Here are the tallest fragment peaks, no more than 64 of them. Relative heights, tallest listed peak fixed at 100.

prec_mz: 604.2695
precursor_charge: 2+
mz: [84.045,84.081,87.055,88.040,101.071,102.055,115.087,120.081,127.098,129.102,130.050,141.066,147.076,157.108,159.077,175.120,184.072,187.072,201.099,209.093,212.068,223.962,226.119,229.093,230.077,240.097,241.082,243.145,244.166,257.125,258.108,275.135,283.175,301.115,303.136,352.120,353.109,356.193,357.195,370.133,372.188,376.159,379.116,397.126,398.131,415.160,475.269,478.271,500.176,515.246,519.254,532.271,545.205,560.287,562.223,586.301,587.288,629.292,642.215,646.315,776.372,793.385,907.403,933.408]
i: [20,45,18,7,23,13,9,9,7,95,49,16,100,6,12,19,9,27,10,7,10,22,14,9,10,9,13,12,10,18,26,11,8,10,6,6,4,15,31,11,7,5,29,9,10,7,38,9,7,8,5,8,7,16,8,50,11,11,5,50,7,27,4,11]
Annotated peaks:
y1 +Q: 147.076
y2 +Q: 275.135
y4 +KE: 532.271
y5 +N: 646.315
y6 +F: 793.385
b2 +AD: 187.072
b3 +N: 301.115
b4 +N: 415.160
b5 +F: 562.223
b8 +NKE: 933.408
y1-NH3: 130.050
y2-H2O: 257.125
y2-NH3: 258.108
y4-NH3: 515.246
y5-NH3: 629.292
b4-NH3: 398.131
b5-NH3: 545.205
a2: 159.077
int. NKE: 372.188
int. NNF: 376.159
int. FNKE: 519.254
imm E-H2O: 84.045
imm K-NH3: 84.081
imm N: 87.055
imm D: 88.040
imm Q: 101.071
imm E: 102.055
imm F: 120.081
Call: ADNNFNKEQQ, probability 0.99
Calculated mass: 1206.5265 Da
Explained intensity: 50%
Backbone bonds with an ion: 7 of 9
Protein's organism: Staphylococcus aureus
Cleavage: one end was not made by the enzyme
Residues the ladder does not order: A1-D2, K7-E8

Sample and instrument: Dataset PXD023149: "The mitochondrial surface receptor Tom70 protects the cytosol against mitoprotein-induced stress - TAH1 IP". Source species: Saccharomyces cerevisiae. The protease used was trypsin. Analysis was carried out on Q Exactive HF. Where isotope peaks gave a fragment's charge, it was converted to its singly charged m/z.